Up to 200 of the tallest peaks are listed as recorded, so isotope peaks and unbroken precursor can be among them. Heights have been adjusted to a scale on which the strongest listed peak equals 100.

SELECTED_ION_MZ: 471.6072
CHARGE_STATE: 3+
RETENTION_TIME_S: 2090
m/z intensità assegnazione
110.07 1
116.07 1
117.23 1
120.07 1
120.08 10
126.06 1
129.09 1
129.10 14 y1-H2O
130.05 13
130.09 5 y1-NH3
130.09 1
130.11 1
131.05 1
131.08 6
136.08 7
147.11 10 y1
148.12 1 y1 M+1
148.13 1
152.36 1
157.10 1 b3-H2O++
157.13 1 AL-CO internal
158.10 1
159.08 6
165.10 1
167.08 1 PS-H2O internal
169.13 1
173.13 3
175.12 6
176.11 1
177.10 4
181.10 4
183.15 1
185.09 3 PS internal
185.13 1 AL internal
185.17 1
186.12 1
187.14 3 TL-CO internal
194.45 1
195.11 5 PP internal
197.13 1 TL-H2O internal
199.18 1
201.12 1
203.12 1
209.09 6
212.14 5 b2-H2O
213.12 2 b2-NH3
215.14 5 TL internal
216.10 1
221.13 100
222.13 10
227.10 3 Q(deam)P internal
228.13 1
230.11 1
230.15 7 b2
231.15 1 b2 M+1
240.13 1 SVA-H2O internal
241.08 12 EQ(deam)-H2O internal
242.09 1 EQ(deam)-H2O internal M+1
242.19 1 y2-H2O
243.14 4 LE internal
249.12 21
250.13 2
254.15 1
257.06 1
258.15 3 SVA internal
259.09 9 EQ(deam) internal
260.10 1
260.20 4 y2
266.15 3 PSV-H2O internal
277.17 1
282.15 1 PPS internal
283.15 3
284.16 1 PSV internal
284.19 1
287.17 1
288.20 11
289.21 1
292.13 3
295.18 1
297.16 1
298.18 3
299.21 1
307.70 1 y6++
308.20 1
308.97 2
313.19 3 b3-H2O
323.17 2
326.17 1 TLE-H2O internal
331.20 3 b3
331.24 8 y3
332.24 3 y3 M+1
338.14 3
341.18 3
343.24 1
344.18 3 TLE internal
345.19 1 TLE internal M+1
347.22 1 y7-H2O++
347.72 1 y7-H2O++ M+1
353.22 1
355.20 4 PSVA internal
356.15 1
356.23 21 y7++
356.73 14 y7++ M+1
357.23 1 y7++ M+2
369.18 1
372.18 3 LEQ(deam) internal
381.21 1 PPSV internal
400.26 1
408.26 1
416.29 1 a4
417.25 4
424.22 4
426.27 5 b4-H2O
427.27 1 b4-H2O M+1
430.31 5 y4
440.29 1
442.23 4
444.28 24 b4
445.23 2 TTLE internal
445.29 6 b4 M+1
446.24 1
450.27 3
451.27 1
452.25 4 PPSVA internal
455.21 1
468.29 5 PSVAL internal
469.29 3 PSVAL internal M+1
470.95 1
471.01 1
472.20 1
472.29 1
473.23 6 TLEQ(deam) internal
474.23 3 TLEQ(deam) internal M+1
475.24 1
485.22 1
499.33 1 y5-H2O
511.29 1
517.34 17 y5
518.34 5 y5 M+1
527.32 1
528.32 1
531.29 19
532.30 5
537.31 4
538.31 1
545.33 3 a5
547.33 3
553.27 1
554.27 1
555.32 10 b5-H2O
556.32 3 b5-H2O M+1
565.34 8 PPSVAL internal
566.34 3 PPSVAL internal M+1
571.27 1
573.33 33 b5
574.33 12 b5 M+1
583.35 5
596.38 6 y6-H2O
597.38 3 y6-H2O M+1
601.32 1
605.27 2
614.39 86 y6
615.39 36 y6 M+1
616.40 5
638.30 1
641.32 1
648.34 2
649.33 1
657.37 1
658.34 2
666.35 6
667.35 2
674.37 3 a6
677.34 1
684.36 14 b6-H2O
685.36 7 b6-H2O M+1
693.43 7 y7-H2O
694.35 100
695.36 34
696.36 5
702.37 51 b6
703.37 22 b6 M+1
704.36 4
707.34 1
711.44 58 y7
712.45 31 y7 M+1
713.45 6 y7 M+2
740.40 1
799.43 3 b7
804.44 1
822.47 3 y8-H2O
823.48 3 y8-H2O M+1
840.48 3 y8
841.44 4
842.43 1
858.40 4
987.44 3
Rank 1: KTTLEQ(deam)PPSVALK (99%)
Chemical formula: C63H109N15O21
Bond coverage: 11 of 12
From protein: Nuclear factor of activated T-cells, cytoplasmic 1 (NFATC1, O95644)
Location: 337-349
Measured neutral mass: 1411.800 Da

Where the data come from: The sample was sourced from Homo sapiens. Protein digestion was performed with trypsin. Fragmentation = HCD.